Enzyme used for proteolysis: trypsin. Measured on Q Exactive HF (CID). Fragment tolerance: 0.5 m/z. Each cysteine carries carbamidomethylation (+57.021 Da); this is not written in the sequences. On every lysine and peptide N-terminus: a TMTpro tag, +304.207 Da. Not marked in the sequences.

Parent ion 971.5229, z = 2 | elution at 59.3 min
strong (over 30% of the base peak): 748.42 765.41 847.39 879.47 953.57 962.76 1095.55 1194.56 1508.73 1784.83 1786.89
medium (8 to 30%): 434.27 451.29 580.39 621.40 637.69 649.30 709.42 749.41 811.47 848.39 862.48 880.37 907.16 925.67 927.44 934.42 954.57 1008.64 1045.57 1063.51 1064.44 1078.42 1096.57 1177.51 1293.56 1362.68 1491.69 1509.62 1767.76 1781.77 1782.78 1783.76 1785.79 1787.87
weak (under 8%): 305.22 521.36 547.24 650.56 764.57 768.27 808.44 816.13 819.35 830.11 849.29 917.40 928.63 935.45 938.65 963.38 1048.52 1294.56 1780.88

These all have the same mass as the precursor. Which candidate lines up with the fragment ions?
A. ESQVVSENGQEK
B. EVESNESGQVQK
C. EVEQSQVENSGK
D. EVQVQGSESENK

Option: A; peptide: ESQVVSENGQEK.

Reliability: high, 99%
Ion assignments: 847.39 b5 | 1095.55 y7 | 748.42 b4 | 962.76 prec-18^2+ | 1194.56 y8 | 879.47 y5 | 1508.73 y11 | 765.41 y4 | 434.27 b1 | 1063.51 b7 | 934.42 b6 | 580.39 y2 | 1177.51 b8 | 1491.69 b11 | 848.39 b5 isotope | 451.29 y1 | 649.30 b3 | 1008.64 y6 | 1096.57 y7 isotope | 1293.56 y9 | 1078.42 y7-17 | 862.48 y5-17 | 749.41 b4 isotope | 1509.62 y11 isotope | 1045.57 b7-18 | 880.37 y5 isotope | 1362.68 b10 | 1064.44 b7 isotope | 621.40 a3 | 521.36 b2 | 819.35 a5 | 935.45 b6 isotope | 917.40 b6-17 | 1294.56 y9 isotope